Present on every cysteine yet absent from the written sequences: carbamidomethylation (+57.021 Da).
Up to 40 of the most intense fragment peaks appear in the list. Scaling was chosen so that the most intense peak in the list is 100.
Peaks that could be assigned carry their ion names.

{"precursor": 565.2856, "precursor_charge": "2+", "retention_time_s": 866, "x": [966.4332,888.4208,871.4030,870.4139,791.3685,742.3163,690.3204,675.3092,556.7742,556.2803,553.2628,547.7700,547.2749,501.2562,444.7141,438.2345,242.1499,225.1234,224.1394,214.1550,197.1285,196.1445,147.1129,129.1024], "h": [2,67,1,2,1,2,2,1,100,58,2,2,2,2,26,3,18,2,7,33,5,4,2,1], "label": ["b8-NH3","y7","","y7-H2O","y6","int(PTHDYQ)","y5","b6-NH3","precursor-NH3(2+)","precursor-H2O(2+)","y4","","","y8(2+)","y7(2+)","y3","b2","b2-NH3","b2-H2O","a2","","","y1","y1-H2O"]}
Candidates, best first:
1) QIPTHDYQK, confident, 99%
Modifications: none; Formula: C50H76N14O16; Bonds covered: 7 of 8; Observed mass: 1128.557 Da

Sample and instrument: Sample details: run type: standard. The data were collected using HCD fragmentation. Material: synthetic peptides.